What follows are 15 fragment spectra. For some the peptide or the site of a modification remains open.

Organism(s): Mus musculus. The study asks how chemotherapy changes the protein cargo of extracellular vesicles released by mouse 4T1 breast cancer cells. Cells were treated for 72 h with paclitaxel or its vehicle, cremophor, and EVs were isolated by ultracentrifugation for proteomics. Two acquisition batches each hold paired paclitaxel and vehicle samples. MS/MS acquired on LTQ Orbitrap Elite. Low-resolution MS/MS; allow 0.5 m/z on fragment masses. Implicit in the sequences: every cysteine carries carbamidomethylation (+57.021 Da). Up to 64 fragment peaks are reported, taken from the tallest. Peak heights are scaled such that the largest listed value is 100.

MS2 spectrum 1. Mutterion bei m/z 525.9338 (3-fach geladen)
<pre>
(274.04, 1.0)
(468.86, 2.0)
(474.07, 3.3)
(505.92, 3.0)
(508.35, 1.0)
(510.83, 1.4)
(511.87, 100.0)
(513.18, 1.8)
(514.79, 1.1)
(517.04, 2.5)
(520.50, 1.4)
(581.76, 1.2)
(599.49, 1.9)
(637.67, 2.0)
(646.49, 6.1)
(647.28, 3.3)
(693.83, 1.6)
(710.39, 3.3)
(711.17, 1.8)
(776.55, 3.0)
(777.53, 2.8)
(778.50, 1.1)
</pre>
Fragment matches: no ion series assigned
Assignment: no peptide assigned

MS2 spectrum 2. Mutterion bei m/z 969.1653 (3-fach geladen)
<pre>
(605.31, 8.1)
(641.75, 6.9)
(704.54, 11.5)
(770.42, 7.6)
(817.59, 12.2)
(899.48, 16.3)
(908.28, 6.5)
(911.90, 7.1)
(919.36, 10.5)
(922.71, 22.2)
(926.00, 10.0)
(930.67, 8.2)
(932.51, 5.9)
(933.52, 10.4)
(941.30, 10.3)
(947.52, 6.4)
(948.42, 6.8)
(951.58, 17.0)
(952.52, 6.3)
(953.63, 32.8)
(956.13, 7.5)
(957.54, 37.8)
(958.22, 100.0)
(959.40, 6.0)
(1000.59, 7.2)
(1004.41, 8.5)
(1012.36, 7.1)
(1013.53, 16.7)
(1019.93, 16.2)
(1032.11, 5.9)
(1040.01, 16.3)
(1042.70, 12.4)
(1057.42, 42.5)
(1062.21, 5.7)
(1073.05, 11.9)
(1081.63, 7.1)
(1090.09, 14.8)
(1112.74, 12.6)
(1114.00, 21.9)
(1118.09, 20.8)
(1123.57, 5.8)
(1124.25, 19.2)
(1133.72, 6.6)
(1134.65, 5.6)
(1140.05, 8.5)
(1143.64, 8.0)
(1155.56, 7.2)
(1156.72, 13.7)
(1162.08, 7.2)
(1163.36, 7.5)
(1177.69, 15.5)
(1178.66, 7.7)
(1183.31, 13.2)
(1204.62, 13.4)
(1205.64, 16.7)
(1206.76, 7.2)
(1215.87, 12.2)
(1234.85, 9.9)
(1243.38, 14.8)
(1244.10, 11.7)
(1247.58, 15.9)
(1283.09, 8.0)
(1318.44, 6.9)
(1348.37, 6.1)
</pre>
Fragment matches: no ion series assigned
Assignment: no peptide assigned

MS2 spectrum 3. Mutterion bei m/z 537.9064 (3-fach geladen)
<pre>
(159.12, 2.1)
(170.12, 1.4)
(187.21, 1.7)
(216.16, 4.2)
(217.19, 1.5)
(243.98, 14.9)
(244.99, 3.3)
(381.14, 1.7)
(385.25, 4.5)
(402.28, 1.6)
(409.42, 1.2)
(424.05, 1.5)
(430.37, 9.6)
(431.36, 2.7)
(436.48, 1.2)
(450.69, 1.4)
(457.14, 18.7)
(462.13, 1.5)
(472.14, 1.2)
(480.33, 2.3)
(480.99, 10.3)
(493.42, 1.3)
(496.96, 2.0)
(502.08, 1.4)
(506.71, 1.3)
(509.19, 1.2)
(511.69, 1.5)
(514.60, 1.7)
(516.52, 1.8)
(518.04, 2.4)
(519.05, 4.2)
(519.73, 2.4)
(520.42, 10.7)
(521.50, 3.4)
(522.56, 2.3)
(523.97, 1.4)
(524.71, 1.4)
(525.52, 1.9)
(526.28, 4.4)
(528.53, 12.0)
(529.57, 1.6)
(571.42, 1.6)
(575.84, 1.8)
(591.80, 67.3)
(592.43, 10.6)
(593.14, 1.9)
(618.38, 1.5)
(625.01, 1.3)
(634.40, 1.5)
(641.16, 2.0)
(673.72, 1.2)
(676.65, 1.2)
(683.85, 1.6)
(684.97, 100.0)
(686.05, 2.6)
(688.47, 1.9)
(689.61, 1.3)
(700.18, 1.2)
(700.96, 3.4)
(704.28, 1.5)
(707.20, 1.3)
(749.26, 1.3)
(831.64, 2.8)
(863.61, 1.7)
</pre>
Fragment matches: no ion series assigned
Assignment: unknown

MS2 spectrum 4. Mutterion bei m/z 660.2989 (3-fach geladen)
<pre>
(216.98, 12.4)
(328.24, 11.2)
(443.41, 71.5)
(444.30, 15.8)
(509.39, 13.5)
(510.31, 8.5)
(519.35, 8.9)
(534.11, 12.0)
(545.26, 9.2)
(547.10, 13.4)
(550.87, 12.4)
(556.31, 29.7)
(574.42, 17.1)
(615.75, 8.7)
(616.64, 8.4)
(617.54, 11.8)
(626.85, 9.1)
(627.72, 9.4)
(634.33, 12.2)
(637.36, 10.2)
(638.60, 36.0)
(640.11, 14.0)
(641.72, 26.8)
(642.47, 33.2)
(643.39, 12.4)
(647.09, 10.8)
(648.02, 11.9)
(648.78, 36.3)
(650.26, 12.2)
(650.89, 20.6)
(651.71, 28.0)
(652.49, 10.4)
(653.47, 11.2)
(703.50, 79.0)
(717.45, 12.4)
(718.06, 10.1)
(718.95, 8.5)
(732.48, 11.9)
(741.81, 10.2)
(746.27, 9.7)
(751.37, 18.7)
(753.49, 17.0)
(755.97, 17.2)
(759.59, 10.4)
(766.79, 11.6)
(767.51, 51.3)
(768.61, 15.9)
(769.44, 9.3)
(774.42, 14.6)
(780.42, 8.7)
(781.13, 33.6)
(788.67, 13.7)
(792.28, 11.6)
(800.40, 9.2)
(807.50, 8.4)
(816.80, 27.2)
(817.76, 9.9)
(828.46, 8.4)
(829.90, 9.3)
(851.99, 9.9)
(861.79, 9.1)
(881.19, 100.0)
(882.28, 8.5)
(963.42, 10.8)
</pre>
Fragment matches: no ion series assigned
Assignment: unassigned

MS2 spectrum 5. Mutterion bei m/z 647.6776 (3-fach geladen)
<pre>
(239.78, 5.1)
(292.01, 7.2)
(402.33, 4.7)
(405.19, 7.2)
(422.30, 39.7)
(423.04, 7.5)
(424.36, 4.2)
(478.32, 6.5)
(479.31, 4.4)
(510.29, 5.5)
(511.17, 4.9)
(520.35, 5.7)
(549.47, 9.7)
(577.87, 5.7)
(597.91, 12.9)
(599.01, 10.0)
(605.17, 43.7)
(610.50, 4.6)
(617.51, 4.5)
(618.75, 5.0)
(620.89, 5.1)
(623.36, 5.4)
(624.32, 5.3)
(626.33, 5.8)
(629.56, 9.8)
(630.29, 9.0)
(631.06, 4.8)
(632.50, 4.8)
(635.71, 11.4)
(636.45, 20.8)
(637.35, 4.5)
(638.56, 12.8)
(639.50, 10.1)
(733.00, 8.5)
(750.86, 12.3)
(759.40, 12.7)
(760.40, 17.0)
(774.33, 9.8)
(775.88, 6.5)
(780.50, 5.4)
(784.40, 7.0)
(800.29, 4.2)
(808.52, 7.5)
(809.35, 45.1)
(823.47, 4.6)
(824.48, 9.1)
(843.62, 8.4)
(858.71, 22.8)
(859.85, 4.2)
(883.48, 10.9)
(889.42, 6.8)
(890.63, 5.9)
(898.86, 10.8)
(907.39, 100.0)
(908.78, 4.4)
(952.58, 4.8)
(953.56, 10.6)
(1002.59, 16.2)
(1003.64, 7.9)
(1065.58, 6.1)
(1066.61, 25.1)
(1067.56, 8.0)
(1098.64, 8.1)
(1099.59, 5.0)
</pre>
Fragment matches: 239.78 [y(3)++] | 422.30 [y(6)++] | 424.36 [b(4)] | 478.32 [y(3)] | 605.17 [y(15)+++] | 759.40 [y(12)++] | 809.35 [y(13)++] | 843.62 [y(6)] | 858.71 [y(14)++] | 907.39 [y(15)++] | 1098.64 [b(10)] | 1099.59 [b(10) isotope]
Assignment: KPVVGQCTIDHLDRFR
Match confidence: high, 99%
PTMs: only the fixed ones
Order not fixed by the main ion series: G5-D10, H11-D13, R14-R16

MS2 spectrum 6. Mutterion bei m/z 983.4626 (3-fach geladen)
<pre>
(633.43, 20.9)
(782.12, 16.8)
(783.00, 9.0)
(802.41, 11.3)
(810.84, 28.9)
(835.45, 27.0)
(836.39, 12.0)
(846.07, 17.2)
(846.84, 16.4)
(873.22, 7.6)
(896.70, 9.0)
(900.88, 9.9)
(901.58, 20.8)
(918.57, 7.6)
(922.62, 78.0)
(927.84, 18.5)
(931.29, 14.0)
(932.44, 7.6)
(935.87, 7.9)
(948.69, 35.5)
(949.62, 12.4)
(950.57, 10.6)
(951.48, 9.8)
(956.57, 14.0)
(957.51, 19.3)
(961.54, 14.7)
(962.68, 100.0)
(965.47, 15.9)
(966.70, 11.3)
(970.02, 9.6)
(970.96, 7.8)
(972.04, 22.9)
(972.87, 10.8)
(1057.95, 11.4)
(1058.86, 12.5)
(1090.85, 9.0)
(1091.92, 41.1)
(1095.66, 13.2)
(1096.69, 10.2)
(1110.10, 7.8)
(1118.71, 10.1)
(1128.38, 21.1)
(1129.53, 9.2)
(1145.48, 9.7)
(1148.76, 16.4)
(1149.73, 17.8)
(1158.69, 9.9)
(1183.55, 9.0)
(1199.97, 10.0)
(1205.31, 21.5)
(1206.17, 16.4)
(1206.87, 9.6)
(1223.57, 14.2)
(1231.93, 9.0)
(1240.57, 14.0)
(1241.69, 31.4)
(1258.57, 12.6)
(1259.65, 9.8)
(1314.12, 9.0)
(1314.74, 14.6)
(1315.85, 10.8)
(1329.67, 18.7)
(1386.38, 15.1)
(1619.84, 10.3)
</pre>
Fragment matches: 633.43 [y(5)] | 782.12 [y(13)++] | 835.45 [y(7)] | 836.39 [y(7) isotope] | 846.07 [y(15)++] | 918.57 [b(17)-H2O++] | 927.84 [b(17)++] | 931.29 [y(17)++] | 948.69 [y(8)] | 949.62 [y(8) isotope] | 1095.66 [y(9)] | 1096.69 [y(9) isotope] | 1145.48 [b(10)] | 1148.76 [y(20)++] | 1149.73 [b(21)-H2O++] | 1158.69 [b(21)++] | 1205.31 [y(21)++] | 1223.57 [y(10)] | 1240.57 [b(11)-H2O or y(22)++] | 1258.57 [b(11)] | 1259.65 [b(11) isotope] | 1314.12 [y(23)++] | 1329.67 [b(12)] | 1619.84 [y(14)]
Assignment: AIHM[Oxidation]ALDCCGIAGPLEQFISDTCPKK
Match confidence: high, 99%
PTMs: oxidation on M4
Order not fixed by the main ion series: A1-H3, M4-A5, D7-C9, P14-E16, S20-D21, T22-K26

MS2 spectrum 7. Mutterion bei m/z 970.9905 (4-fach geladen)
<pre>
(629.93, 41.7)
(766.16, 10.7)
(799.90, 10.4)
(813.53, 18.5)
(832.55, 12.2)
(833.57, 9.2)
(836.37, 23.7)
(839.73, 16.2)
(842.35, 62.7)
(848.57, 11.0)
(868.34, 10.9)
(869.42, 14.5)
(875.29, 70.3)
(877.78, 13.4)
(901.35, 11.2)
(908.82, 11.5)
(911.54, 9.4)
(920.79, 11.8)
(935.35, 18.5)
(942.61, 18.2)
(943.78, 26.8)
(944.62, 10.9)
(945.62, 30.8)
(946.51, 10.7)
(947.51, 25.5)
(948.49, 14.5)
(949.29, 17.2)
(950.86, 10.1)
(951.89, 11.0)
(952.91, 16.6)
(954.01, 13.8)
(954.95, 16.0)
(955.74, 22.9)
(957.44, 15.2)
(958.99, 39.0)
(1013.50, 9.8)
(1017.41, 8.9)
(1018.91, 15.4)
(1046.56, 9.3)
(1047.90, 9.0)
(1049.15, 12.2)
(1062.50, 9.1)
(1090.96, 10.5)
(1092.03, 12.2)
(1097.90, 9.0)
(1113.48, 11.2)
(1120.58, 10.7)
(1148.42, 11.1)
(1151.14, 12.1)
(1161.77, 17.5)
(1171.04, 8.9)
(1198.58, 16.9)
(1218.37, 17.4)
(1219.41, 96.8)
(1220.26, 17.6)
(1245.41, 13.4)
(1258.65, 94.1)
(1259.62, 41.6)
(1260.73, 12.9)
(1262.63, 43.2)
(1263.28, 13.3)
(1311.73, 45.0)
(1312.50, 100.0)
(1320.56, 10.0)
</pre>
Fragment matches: 629.93 [y(11)++] | 832.55 [y(7)] | 875.29 [b(25)+++] | 920.79 [b(17)++] | 945.62 [b(9)] | 946.51 [b(9) isotope] | 947.51 [y(8)] | 948.49 [y(8) isotope] | 949.29 [b(18)++] | 1046.56 [y(9)] | 1090.96 [b(21)++] | 1148.42 [b(22)++] | 1161.77 [y(10)] | 1258.65 [y(11)] | 1259.62 [y(11) isotope] | 1262.63 [b(24)++] | 1311.73 [b(25)++]
Assignment: VKGDMDVTVPKLEGELKGPSVDVEVPDVDLECPDAK isolated at M+1
Match confidence: high, 99%
PTMs: only the fixed ones
Order not fixed by the main ion series: V1-V9, P10-K17, P19-V21, V23-E24, L30-K36

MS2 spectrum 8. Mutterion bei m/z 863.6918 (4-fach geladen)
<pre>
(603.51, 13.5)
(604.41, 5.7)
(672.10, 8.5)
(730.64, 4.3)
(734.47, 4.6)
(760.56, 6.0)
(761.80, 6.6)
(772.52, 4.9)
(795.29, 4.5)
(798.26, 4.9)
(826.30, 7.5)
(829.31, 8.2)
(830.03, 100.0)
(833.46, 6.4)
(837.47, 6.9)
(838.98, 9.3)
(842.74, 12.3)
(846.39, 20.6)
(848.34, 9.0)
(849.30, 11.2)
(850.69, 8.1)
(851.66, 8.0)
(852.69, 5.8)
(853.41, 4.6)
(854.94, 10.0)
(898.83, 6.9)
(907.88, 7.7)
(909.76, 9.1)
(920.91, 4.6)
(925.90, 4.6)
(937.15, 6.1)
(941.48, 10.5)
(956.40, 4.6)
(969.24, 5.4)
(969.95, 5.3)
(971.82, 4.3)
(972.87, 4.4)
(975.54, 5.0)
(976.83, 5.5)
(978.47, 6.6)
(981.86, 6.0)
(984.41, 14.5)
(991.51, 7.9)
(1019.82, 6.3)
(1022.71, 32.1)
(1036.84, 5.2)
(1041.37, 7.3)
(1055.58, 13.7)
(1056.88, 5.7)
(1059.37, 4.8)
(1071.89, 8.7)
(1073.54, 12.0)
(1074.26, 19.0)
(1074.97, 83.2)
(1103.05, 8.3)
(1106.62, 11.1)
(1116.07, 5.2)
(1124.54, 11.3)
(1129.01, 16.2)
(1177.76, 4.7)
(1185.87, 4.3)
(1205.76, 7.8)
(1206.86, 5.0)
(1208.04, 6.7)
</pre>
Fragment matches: no ion series assigned
Assignment: unassigned

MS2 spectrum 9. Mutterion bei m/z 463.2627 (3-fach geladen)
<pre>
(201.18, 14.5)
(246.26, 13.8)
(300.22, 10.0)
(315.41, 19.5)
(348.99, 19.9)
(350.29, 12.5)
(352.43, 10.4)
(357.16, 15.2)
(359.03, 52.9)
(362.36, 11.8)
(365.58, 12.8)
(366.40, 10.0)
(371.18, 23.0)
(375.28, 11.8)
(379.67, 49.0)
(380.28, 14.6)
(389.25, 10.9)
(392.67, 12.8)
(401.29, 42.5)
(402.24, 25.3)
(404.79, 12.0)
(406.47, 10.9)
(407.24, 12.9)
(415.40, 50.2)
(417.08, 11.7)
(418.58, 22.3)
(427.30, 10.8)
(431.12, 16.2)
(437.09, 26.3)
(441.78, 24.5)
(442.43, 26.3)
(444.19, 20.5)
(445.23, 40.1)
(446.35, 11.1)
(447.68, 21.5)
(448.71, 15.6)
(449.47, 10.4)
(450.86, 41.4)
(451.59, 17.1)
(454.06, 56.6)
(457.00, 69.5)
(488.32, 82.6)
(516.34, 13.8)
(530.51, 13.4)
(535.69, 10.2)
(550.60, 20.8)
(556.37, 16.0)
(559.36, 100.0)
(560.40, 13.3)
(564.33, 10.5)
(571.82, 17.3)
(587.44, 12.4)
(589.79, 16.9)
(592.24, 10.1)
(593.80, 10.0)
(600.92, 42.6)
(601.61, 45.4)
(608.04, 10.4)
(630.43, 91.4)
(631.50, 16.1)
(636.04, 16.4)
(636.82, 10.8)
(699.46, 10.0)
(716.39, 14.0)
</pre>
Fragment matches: 246.26 [y(2)] | 359.03 [y(3)] | 379.67 [b(6)++] | 415.40 [b(7)++] | 450.86 [b(8)++] | 488.32 [y(4)] | 559.36 [y(5)] | 560.40 [y(5) isotope] | 571.82 [b(10)++] | 630.43 [y(6) or y(11)++]
Assignment: KKICDIAAELAR
Match confidence: high, 99%
PTMs: only the fixed ones
Order not fixed by the main ion series: K1-I6, A11-R12

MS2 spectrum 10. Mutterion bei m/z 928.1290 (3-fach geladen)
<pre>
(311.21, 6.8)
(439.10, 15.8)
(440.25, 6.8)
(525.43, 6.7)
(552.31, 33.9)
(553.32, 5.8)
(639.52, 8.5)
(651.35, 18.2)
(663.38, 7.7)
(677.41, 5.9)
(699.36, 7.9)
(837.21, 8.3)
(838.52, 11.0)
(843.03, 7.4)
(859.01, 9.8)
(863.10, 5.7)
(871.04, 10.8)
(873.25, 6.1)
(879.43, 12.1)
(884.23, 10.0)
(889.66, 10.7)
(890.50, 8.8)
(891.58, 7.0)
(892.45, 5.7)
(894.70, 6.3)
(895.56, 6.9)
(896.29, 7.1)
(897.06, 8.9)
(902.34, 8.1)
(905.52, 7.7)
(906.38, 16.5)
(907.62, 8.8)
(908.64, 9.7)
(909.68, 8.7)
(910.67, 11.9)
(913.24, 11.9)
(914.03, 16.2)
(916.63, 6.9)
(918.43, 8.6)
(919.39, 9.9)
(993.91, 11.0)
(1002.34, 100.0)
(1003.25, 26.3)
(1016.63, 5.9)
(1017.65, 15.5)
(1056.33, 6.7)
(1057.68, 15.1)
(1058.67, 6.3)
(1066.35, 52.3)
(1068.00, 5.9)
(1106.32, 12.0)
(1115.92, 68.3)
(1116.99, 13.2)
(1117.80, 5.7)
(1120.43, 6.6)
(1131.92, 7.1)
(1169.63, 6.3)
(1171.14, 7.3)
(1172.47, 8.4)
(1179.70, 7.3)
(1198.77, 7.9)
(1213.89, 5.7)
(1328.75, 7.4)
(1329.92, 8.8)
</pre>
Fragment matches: no ion series assigned
Assignment: unassigned

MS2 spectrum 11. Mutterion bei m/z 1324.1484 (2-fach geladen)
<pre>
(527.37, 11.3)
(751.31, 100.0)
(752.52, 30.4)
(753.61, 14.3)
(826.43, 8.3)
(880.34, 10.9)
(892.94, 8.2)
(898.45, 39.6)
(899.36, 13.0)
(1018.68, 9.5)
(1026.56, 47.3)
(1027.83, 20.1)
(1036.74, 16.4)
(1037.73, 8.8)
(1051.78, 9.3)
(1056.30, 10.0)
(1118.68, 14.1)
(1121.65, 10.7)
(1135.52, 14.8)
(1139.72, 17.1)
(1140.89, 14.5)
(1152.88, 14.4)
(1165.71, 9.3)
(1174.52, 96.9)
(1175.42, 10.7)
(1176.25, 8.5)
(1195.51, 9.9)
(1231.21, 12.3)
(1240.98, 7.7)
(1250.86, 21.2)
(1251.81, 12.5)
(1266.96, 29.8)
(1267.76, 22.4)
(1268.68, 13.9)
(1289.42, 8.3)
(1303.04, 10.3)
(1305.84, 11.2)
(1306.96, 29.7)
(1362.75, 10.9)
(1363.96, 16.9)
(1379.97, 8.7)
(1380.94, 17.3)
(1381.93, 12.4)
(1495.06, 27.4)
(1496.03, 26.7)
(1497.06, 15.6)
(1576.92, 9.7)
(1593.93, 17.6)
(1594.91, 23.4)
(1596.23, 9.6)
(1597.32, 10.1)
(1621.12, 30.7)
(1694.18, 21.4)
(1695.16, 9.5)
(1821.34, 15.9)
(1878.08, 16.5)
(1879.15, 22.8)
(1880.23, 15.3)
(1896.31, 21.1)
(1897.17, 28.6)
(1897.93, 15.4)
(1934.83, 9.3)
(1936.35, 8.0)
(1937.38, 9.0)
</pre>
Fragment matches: 751.31 [y(6)] | 826.43 [b(7)] | 898.45 [y(7)] | 899.36 [y(7) isotope] | 1026.56 [y(8)] | 1036.74 [b(9)-NH3] | 1037.73 [b(9)-NH3 isotope] | 1121.65 [y(9)-H2O] | 1135.52 [b(10)-NH3] | 1139.72 [y(9)] | 1140.89 [y(9) isotope] | 1152.88 [b(10)] | 1174.52 [y(19)++] | 1231.21 [y(20)++] | 1250.86 [y(10)-NH3 or b(21)++] | 1266.96 [y(21)++ or b(11)] | 1362.75 [b(12)-NH3 or y(11)-H2O] | 1363.96 [y(11)-NH3] | 1379.97 [b(12)] | 1380.94 [y(11)] | 1381.93 [y(11) isotope] | 1495.06 [y(12)] | 1496.03 [y(12) isotope] | 1576.92 [y(13)-NH3] | 1593.93 [y(13)] | 1621.12 [b(14)] | 1821.34 [y(15)] | 1878.08 [b(16)-H2O] | 1879.15 [b(16)-NH3] | 1880.23 [b(16)-NH3 isotope] | 1896.31 [b(16)] | 1897.17 [b(16) isotope]
Assignment: NANPEWNQVVNLQIKFPSMCEK isolated at M+1
Match confidence: high, 99%
PTMs: only the fixed ones
Order not fixed by the main ion series: N1-A2, P4-N7, Q8-V9, P17-K22

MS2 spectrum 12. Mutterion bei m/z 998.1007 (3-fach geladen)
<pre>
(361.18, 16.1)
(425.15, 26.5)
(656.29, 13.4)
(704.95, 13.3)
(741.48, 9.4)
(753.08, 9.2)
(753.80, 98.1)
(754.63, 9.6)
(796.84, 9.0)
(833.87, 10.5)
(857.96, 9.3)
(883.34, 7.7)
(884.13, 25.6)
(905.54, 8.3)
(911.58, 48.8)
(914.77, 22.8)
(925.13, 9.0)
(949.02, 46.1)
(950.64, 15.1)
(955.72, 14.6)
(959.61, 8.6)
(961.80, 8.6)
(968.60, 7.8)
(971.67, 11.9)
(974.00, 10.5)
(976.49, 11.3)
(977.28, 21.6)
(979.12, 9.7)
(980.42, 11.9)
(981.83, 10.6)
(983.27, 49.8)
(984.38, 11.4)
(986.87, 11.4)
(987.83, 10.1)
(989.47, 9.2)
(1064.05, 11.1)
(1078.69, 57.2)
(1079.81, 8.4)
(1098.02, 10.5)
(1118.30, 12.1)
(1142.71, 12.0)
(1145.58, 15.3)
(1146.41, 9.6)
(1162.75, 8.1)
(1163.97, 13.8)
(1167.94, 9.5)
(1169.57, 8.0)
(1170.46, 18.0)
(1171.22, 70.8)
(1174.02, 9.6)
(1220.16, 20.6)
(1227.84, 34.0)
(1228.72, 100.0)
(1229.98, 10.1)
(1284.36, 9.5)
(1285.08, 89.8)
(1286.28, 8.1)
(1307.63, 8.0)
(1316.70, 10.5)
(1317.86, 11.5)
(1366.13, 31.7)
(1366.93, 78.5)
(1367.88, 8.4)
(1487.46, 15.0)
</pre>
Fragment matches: no ion series assigned
Assignment: no peptide assigned

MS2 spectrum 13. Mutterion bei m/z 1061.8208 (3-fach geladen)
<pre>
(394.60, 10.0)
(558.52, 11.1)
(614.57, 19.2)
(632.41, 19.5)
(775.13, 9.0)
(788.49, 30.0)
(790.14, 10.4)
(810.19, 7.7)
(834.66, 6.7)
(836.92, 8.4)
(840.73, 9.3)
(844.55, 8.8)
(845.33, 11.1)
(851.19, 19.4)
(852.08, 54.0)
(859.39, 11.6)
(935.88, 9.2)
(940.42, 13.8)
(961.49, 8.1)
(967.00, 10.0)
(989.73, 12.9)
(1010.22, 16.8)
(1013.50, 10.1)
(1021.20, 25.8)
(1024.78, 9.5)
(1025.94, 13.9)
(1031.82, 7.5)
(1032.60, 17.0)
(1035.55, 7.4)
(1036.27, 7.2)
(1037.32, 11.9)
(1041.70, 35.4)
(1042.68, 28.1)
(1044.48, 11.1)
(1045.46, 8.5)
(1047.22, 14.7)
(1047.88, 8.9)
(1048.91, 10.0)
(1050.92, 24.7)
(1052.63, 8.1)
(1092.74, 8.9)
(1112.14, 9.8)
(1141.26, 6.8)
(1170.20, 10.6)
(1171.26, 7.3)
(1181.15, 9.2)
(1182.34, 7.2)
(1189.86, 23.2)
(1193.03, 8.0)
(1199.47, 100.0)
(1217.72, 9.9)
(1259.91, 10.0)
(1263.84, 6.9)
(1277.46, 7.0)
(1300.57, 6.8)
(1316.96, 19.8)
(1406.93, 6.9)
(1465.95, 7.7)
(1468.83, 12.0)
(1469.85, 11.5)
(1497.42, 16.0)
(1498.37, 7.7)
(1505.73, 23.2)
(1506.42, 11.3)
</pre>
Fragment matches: no ion series assigned
Assignment: no peptide assigned

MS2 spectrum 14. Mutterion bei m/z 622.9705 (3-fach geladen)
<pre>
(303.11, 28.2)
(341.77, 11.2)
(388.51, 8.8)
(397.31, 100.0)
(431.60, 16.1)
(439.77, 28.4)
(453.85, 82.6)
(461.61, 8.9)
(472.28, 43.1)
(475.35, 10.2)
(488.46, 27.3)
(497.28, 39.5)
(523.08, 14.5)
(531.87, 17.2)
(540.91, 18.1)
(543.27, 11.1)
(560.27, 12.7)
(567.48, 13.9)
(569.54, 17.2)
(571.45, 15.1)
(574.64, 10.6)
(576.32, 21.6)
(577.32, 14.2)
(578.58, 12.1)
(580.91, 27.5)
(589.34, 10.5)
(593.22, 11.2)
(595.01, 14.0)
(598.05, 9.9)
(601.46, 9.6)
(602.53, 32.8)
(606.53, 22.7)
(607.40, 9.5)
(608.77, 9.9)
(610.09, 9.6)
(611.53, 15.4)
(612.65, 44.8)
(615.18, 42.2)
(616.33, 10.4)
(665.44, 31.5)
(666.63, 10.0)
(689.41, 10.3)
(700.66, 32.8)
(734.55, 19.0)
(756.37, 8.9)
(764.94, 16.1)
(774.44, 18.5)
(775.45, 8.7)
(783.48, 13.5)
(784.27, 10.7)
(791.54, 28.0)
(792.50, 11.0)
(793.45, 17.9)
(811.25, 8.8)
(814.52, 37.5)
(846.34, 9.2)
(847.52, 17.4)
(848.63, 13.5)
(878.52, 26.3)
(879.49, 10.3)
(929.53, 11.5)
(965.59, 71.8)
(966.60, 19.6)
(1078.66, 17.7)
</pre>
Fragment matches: no ion series assigned
Assignment: not identified

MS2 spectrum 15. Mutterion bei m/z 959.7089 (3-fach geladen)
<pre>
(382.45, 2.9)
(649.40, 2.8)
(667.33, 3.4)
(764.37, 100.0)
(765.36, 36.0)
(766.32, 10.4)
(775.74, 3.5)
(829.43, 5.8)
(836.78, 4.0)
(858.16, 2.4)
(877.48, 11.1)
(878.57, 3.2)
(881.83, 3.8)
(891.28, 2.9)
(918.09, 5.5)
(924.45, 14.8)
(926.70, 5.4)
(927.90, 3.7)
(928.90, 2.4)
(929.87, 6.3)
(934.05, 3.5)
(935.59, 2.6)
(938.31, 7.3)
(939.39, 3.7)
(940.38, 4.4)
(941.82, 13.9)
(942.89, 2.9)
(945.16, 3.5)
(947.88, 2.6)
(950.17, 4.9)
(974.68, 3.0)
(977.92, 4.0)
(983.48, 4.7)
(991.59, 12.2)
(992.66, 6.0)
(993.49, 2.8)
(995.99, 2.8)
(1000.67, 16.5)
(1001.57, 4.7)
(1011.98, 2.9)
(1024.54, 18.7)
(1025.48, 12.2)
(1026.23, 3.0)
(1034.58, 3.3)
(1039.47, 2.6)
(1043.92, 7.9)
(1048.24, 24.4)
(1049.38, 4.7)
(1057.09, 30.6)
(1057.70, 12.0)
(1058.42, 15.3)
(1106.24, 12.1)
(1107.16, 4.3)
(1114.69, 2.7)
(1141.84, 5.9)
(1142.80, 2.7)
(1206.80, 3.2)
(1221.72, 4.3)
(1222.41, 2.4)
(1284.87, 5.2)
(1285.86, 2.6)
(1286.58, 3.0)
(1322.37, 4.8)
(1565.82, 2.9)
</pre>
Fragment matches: 667.33 [y(6)] | 764.37 [y(7)] | 765.36 [y(7) isotope] | 829.43 [b(7)] | 877.48 [y(8)] | 878.57 [y(8) isotope] | 924.45 [y(23)-H2O+++] | 983.48 [b(9)-H2O] | 991.59 [b(16)-H2O++] | 995.99 [y(16)++] | 1000.67 [b(16)++] | 1024.54 [y(9)] | 1025.48 [y(9) isotope] | 1048.24 [b(17)-H2O++] | 1057.09 [b(17)++] | 1106.24 [y(18)++] | 1221.72 [y(20)++]
Assignment: SFAECAYGDCCKDCQFLPGGSMCR isolated at M+1
Match confidence: high, 99%
PTMs: only the fixed ones
Order not fixed by the main ion series: S1-E4, C5-A6, D9-Q15, G19-R24